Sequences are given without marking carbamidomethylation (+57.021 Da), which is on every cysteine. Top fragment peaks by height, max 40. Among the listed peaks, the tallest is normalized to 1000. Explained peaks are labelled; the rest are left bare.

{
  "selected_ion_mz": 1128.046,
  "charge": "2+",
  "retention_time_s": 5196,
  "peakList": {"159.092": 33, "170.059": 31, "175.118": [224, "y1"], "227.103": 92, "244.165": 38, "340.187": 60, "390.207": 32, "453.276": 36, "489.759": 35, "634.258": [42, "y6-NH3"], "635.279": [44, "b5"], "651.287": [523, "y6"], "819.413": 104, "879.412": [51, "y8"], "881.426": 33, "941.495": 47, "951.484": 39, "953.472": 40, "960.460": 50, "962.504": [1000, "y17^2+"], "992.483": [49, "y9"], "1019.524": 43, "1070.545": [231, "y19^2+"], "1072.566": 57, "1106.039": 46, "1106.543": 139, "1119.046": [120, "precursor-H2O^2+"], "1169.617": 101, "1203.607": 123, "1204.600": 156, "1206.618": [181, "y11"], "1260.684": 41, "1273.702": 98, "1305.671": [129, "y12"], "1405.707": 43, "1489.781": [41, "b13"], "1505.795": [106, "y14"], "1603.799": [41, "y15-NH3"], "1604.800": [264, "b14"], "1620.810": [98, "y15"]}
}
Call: DTDFRDTVVTLLLDNSGSMR (good, 90%)
PTMs: none; Elemental formula: C94H155N27O35S; Matched intensity: 67%; Backbone bonds with an ion: 11 of 19; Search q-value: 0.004; Protein: Cobaltochelatase subunit CobT (SAMN04488557_3144, A0A1I7NS18); Residues: 401-420; Neutral mass: 2254.077 Da

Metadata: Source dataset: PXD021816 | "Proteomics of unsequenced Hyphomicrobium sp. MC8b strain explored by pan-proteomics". Source species: Hyphomicrobium sp. MC8b. Sample details: strain: MC8b; material: cells; medium: mineral minimal medium; time: exponential phase; genome: PRJEB40967. Enzyme used for proteolysis: trypsin. Spectra were acquired on Q Exactive HF.